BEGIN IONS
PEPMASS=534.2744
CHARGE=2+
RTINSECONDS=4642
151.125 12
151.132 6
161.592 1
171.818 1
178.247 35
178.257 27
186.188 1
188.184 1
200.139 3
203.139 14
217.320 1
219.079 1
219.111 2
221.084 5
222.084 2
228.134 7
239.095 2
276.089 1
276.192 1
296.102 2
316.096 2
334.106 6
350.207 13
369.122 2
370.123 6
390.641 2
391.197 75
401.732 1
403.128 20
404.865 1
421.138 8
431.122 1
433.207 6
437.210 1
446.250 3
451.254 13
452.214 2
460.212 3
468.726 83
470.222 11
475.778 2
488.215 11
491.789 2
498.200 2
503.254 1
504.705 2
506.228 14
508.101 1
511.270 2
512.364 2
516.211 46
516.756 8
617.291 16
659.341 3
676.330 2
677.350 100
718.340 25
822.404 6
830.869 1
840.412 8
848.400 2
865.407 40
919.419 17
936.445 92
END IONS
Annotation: a2 = 200.139; y2 = 203.139; int. FA = 219.111; b2 = 228.134; y3 = 350.207; b3 = 391.197; y4 = 451.254; b5 = 617.291; y6-18 = 659.341; y6 = 677.350; b6 = 718.340; y7-18 = 822.404; y7 = 840.412; b7 = 865.407; b8-17 = 919.419; b8 = 936.445
Proposed peptides: {"NLYPETFAL": "99%"}
Mods: none; Chemical formula: C51H74N10O15; Backbone bonds with an ion: 6 of 8; Protein: Cyclin-I (CCNI, Q14094); Position in protein: 60-68; Protein's organism: Homo sapiens; Neutral mass: 1066.534 Da

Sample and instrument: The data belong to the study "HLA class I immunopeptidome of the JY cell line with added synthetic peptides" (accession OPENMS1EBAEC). The sample under study is from Homo sapiens. There was no protease digestion in this experiment. Precursor fragmentation: CID.